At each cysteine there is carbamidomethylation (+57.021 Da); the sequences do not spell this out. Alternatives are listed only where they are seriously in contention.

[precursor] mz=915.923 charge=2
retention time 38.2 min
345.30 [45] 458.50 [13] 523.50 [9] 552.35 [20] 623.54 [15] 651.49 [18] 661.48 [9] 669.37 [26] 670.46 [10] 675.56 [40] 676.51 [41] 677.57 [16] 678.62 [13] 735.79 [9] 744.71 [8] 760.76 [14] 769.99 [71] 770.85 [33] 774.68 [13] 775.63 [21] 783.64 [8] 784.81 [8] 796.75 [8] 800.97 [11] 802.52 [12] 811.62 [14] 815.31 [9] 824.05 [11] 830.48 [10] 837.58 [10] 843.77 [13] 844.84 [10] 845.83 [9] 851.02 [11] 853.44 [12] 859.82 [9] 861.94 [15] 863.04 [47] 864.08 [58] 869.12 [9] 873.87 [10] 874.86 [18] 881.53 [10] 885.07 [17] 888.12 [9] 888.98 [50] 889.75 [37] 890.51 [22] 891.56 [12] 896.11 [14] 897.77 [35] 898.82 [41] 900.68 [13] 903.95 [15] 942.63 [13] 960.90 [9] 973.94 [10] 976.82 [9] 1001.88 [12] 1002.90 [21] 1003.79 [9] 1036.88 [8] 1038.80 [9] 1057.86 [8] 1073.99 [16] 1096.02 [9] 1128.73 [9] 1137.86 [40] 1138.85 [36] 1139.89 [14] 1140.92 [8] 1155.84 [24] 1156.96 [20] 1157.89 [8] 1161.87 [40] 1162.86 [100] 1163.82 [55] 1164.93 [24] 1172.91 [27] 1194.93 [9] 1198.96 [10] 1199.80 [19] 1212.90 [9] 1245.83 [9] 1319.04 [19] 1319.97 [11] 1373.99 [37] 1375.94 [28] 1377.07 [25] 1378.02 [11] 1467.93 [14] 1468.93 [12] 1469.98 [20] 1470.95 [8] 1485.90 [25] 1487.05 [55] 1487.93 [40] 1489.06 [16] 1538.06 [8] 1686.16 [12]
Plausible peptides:
1. EYYGGVCLN[+0.9840]VGCIPTK (strong, 90%)
PTMs: deamidation on N9 | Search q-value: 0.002 | Protein match: Dihydrolipoyl dehydrogenase (lpdA, A0AAE2EIN0) | Position in protein: 161-176
Annotation: 345.30 y3 | 458.50 y4 | 552.35 b5-H2O | 651.49 b6-H2O | 669.37 b6 | 670.46 b6 iso1 | 675.56 y6 | 769.99 y14++ | 774.68 y7 | 811.62 b7-H2O | 942.63 b8 | 1002.90 y9 | 1003.79 y9 iso1 | 1057.86 b9 | 1162.86 y10 | 1163.82 y10 iso1 | 1319.04 y12 | 1319.97 y12 iso1 | 1373.99 b12 | 1375.94 y13 | 1377.07 y13 iso1 | 1487.05 b13 | 1487.93 b13 iso1

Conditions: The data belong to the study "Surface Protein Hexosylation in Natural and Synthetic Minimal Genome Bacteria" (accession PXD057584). Species listed for the study: Mycoplasmoides genitalium G37 and Mycoplasma mycoides subsp. capri str. GM12. Sample conditions: strain: JCVI-Syn3A; material: membrane-enriched cell fraction; genotype: synthetic minimal genome; medium: SP4 medium with 3 mg/mL maltose; time: stationary phase; extract: trypsin/Lys-C digest, C18 cleanup. Protein digestion was performed with trypsin. Spectra from LTQ Orbitrap Velos Pro. Fragment masses are of low resolution, good to about 0.5 m/z.